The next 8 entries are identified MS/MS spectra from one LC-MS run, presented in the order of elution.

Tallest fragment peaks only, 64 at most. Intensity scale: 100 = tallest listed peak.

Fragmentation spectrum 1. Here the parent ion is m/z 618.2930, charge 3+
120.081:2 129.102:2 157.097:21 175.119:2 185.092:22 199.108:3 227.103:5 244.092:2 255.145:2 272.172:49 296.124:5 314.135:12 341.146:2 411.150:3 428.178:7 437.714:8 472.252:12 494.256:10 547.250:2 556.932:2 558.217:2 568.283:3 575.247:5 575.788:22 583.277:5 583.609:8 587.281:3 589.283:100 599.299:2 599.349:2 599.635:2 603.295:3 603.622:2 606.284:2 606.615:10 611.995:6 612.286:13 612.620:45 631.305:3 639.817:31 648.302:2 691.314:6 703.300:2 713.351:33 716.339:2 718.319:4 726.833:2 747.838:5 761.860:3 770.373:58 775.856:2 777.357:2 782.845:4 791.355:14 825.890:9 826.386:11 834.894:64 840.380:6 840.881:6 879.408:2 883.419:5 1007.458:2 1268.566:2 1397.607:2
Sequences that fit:
- SPENFQYLRMDAEPR (confidence 99%)
Peaks accounted for:
120.081 2 imm(F)
129.102 2 ?
157.097 21 a2
175.119 2 y1
185.092 22 b2
199.108 3 PE-28 internal
227.103 5 PE internal
244.092 2 EN internal
255.145 2 y2-17
272.172 49 y2
296.124 5 b3-18
314.135 12 b3
341.146 2 PEN internal
411.150 3 b4-17
428.178 7 b4
437.714 8 y7(2+)
472.252 12 y4
494.256 10 y8(2+)
547.250 2 a5
556.932 2 y13(3+)
558.217 2 b5-17
568.283 3 b9(2+)
575.247 5 b5
575.788 22 y9(2+)
583.277 5 ?
583.609 8 ?
587.281 3 y5
589.283 100 y14(3+)
599.299 2 ?
599.349 2 ?
599.635 2 ?
603.295 3 ?
603.622 2 ?
606.284 2 ?
606.615 10 ?
611.995 6 ?
612.286 13 precursor-18(3+)
612.620 45 precursor-17(3+)
631.305 3 y10-17(2+)
639.817 31 y10(2+)
648.302 2 ?
691.314 6 b11(2+)
703.300 2 b6
713.351 33 y11(2+)
716.339 2 ?
718.319 4 y6
726.833 2 b12(2+)
747.838 5 ?
761.860 3 y12-17(2+)
770.373 58 y12(2+)
775.856 2 ?
777.357 2 ?
782.845 4 b13-17(2+)
791.355 14 b13(2+)
825.890 9 y13-18(2+)
826.386 11 y13-17(2+)
834.894 64 y13(2+)
840.380 6 ?
840.881 6 ?
879.408 2 ?
883.419 5 y14(2+)
1007.458 2 ?
1268.566 2 ?
1397.607 2 ?

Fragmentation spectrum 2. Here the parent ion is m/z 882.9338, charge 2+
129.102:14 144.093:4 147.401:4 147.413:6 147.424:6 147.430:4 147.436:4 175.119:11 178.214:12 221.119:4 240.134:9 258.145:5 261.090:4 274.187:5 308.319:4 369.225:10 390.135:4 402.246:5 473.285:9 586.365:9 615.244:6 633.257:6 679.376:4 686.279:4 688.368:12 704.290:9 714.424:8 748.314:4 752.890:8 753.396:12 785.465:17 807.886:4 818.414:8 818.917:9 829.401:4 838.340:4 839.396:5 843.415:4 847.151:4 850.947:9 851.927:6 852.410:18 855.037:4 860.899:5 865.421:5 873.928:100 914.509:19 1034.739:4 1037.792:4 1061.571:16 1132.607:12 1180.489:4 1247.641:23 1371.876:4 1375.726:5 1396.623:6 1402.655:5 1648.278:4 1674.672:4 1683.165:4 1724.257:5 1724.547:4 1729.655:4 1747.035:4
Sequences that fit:
- EMEKDAFEAQLAQVR (confidence 99%)
Peaks accounted for:
129.102 14 ?
144.093 4 ?
147.401 4 ?
147.413 6 ?
147.424 6 ?
147.430 4 ?
147.436 4 ?
175.119 11 y1
178.214 12 ?
221.119 4 ?
240.134 9 EK-18 internal
258.145 5 EK internal
261.090 4 b2
274.187 5 y2
308.319 4 ?
369.225 10 ?
390.135 4 b3
402.246 5 y3
473.285 9 y4
586.365 9 y5
615.244 6 b5-18
633.257 6 b5
679.376 4 ?
686.279 4 b6-18
688.368 12 y12(2+)
704.290 9 b6
714.424 8 y6
748.314 4 ?
752.890 8 y13(2+)
753.396 12 y13(2+) iso1
785.465 17 y7
807.886 4 ?
818.414 8 y14(2+)
818.917 9 y14(2+) iso1
829.401 4 ?
838.340 4 ?
839.396 5 ?
843.415 4 ?
847.151 4 ?
850.947 9 ?
851.927 6 ?
852.410 18 ?
855.037 4 ?
860.899 5 ?
865.421 5 ?
873.928 100 precursor-18(2+)
914.509 19 y8
1034.739 4 ?
1037.792 4 ?
1061.571 16 y9
1132.607 12 y10
1180.489 4 ?
1247.641 23 y11
1371.876 4 ?
1375.726 5 y12
1396.623 6 ?
1402.655 5 ?
1648.278 4 ?
1674.672 4 ?
1683.165 4 ?
1724.257 5 ?
1724.547 4 ?
1729.655 4 ?
1747.035 4 ?

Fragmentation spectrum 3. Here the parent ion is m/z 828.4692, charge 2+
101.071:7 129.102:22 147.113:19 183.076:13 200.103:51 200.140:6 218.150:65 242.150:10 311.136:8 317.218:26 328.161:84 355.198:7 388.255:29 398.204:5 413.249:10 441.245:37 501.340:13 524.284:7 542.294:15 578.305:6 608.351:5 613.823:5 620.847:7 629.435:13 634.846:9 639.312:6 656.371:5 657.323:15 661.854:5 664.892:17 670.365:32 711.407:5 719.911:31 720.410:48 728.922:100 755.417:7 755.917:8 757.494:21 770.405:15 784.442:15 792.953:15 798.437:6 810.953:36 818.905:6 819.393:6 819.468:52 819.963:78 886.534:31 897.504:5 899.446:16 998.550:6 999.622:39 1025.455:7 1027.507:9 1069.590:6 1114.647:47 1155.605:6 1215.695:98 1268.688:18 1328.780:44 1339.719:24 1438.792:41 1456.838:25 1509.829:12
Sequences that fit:
- AQQLTDLEQKLAVAK (confidence 99%)
Peaks accounted for:
101.071 7 imm(Q)
129.102 22 y1-18
147.113 19 y1
183.076 13 b2-17
200.103 51 b2
200.140 6 y2-18
218.150 65 y2
242.150 10 QL internal
311.136 8 b3-17
317.218 26 y3
328.161 84 b3
355.198 7 ?
388.255 29 y4
398.204 5 ?
413.249 10 a4
441.245 37 b4
501.340 13 y5
524.284 7 b5-18
542.294 15 b5
578.305 6 b10(2+)
608.351 5 y11(2+)
613.823 5 ?
620.847 7 ?
629.435 13 y6
634.846 9 b11(2+)
639.312 6 b6-18
656.371 5 ?
657.323 15 b6
661.854 5 b12-17(2+)
664.892 17 y12(2+)
670.365 32 b12(2+)
711.407 5 ?
719.911 31 ?
720.410 48 y13-17(2+)
728.922 100 y13(2+)
755.417 7 b14(2+)
755.917 8 b14(2+) iso1
757.494 21 y7
770.405 15 b7
784.442 15 y14-17(2+)
792.953 15 y14(2+)
798.437 6 ?
810.953 36 ?
818.905 6 ?
819.393 6 ?
819.468 52 precursor-18(2+)
819.963 78 precursor-17(2+)
886.534 31 y8
897.504 5 ?
899.446 16 b8
998.550 6 ?
999.622 39 y9
1025.455 7 ?
1027.507 9 b9
1069.590 6 ?
1114.647 47 y10
1155.605 6 b10
1215.695 98 y11
1268.688 18 b11
1328.780 44 y12
1339.719 24 b12
1438.792 41 b13
1456.838 25 y13
1509.829 12 b14

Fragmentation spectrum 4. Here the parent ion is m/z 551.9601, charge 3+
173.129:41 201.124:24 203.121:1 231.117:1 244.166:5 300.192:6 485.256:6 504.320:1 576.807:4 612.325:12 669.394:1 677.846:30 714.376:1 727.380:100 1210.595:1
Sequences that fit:
- SIVMAFSGNKDFLPK (confidence 90%)
Peaks accounted for:
173.129 41 a2
201.124 24 b2
203.121 1 VM-28 internal
231.117 1 VM internal
244.166 5 y2
300.192 6 b3
485.256 6 y13(3+)
504.320 1 y4
576.807 4 y10(2+)
612.325 12 y11(2+)
669.394 1 ?
677.846 30 y12(2+)
714.376 1 ?
727.380 100 y13(2+)
1210.595 1 ?

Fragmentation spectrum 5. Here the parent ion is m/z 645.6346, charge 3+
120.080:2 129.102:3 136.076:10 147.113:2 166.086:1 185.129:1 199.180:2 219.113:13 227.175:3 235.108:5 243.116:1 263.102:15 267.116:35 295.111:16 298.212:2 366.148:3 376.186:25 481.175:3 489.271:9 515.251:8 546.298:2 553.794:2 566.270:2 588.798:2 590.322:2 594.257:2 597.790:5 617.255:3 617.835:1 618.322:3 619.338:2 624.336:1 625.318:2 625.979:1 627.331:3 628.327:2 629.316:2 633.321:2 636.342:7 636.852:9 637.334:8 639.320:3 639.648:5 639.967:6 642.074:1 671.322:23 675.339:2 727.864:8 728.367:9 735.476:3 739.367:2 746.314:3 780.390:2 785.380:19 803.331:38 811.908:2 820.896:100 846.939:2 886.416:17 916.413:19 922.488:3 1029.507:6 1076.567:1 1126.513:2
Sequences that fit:
- YMADIFTTC(cam)VDTRWR (confidence 90%)
Peaks accounted for:
120.080 2 imm(F)
129.102 3 ?
136.076 10 imm(Y)
147.113 2 ?
166.086 1 ?
185.129 1 ?
199.180 2 ?
219.113 13 ?
227.175 3 ?
235.108 5 ?
243.116 1 ?
263.102 15 ?
267.116 35 a2
295.111 16 b2
298.212 2 ?
366.148 3 b3
376.186 25 DIF internal
481.175 3 b4
489.271 9 ?
515.251 8 ?
546.298 2 ?
553.794 2 ?
566.270 2 ?
588.798 2 ?
590.322 2 ?
594.257 2 b5
597.790 5 y9(2+)
617.255 3 ?
617.835 1 ?
618.322 3 ?
619.338 2 ?
624.336 1 ?
625.318 2 ?
625.979 1 ?
627.331 3 ?
628.327 2 ?
629.316 2 ?
633.321 2 ?
636.342 7 ?
636.852 9 ?
637.334 8 ?
639.320 3 ?
639.648 5 ?
639.967 6 ?
642.074 1 ?
671.322 23 y10(2+)
675.339 2 ?
727.864 8 y11(2+)
728.367 9 y11(2+) iso1
735.476 3 ?
739.367 2 ?
746.314 3 ?
780.390 2 ?
785.380 19 y12(2+)
803.331 38 ?
811.908 2 ?
820.896 100 y13(2+)
846.939 2 ?
886.416 17 y14(2+)
916.413 19 ?
922.488 3 ?
1029.507 6 ?
1076.567 1 ?
1126.513 2 ?

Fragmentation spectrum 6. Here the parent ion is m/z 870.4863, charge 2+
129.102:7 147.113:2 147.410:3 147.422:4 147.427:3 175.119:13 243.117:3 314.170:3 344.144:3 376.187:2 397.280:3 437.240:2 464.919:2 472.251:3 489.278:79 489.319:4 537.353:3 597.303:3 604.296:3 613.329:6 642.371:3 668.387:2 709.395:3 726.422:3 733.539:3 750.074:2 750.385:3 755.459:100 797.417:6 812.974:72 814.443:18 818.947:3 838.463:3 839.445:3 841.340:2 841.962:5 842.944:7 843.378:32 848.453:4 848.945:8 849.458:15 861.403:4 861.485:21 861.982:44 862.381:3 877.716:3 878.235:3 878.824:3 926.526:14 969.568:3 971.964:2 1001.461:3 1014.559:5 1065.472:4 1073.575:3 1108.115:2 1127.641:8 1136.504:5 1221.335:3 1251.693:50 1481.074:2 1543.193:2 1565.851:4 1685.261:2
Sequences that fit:
- DDLLRISIPLDSNLR (confidence 99%)
Peaks accounted for:
129.102 7 ?
147.113 2 ?
147.410 3 ?
147.422 4 ?
147.427 3 ?
175.119 13 y1
243.117 3 ?
314.170 3 ?
344.144 3 b3
376.187 2 ?
397.280 3 ?
437.240 2 ?
464.919 2 ?
472.251 3 y4-17
489.278 79 y4
489.319 4 ?
537.353 3 ?
597.303 3 ?
604.296 3 ?
613.329 6 b5
642.371 3 y11(2+)
668.387 2 ?
709.395 3 b6-17
726.422 3 b6
733.539 3 ?
750.074 2 ?
750.385 3 ?
755.459 100 y13(2+)
797.417 6 y7-17
812.974 72 y14(2+)
814.443 18 y7
818.947 3 ?
838.463 3 ?
839.445 3 ?
841.340 2 ?
841.962 5 ?
842.944 7 ?
843.378 32 ?
848.453 4 ?
848.945 8 ?
849.458 15 ?
861.403 4 ?
861.485 21 precursor-18(2+)
861.982 44 precursor-17(2+)
862.381 3 ?
877.716 3 ?
878.235 3 ?
878.824 3 ?
926.526 14 b8
969.568 3 ?
971.964 2 ?
1001.461 3 ?
1014.559 5 y9
1065.472 4 ?
1073.575 3 ?
1108.115 2 ?
1127.641 8 y10
1136.504 5 ?
1221.335 3 ?
1251.693 50 b11
1481.074 2 ?
1543.193 2 ?
1565.851 4 b14
1685.261 2 ?

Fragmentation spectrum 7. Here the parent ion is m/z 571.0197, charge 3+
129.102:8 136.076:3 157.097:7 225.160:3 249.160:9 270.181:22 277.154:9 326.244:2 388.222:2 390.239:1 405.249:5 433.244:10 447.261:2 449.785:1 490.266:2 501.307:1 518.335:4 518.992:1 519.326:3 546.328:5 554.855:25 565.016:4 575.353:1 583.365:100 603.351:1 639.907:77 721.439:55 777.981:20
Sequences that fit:
- GVLYIGPLPLMIRLR (confidence 90%)
Peaks accounted for:
129.102 8 a2
136.076 3 imm(Y)
157.097 7 b2
225.160 3 ?
249.160 9 LY-28 internal
270.181 22 b3
277.154 9 LY internal
326.244 2 ?
388.222 2 ?
390.239 1 LYI internal
405.249 5 a4
433.244 10 b4
447.261 2 LYIG internal
449.785 1 y7(2+)
490.266 2 ?
501.307 1 ?
518.335 4 a5
518.992 1 y13(3+)
519.326 3 ?
546.328 5 b5
554.855 25 y9(2+)
565.016 4 precursor-18(3+)
575.353 1 a6
583.365 100 y10(2+)
603.351 1 b6
639.907 77 y11(2+)
721.439 55 y12(2+)
777.981 20 y13(2+)

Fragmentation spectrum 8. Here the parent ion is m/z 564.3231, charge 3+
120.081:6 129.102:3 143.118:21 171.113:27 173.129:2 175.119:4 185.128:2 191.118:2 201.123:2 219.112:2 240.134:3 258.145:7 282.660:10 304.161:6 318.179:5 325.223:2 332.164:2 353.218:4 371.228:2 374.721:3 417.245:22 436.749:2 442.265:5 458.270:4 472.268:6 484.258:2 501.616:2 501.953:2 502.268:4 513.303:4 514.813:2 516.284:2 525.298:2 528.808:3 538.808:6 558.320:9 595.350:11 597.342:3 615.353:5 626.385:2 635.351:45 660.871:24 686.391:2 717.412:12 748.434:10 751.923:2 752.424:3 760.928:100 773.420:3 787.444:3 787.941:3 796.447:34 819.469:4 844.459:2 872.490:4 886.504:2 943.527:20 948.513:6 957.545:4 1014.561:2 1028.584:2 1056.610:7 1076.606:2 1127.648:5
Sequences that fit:
- VASLMLKEALAFIER (confidence 99%)
Peaks accounted for:
120.081 6 imm(F)
129.102 3 ?
143.118 21 a2
171.113 27 b2
173.129 2 SL-28 internal
175.119 4 y1
185.128 2 AL internal
191.118 2 AF-28 internal
201.123 2 SL internal
219.112 2 AF internal
240.134 3 b3-18
258.145 7 b3
282.660 10 y4(2+)
304.161 6 y2
318.179 5 y5(2+)
325.223 2 ?
332.164 2 SLM internal
353.218 4 b4-18
371.228 2 b4
374.721 3 y6(2+)
417.245 22 y3
436.749 2 b8(2+)
442.265 5 LKEA internal
458.270 4 ?
472.268 6 b9(2+)
484.258 2 b5-18
501.616 2 ?
501.953 2 ?
502.268 4 b5
513.303 4 ?
514.813 2 ?
516.284 2 ?
525.298 2 ?
528.808 3 b10(2+)
538.808 6 y9(2+)
558.320 9 precursor-18(3+)
595.350 11 y10(2+)
597.342 3 b6-18
615.353 5 b6
626.385 2 ?
635.351 45 y5
660.871 24 y11(2+)
686.391 2 ?
717.412 12 y12(2+)
748.434 10 y6
751.923 2 y13-18(2+)
752.424 3 y13-18(2+) iso1
760.928 100 y13(2+)
773.420 3 ?
787.444 3 y14-18(2+)
787.941 3 y14-17(2+)
796.447 34 y14(2+)
819.469 4 y7
844.459 2 ?
872.490 4 b8
886.504 2 ?
943.527 20 b9
948.513 6 y8
957.545 4 ?
1014.561 2 ?
1028.584 2 ?
1056.610 7 b10
1076.606 2 y9
1127.648 5 b11

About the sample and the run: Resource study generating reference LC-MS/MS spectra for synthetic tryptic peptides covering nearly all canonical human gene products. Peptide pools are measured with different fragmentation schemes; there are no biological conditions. Conditions of this sample: run type: standard. Ions fragmented via HCD. These are synthetic peptides, not a digest.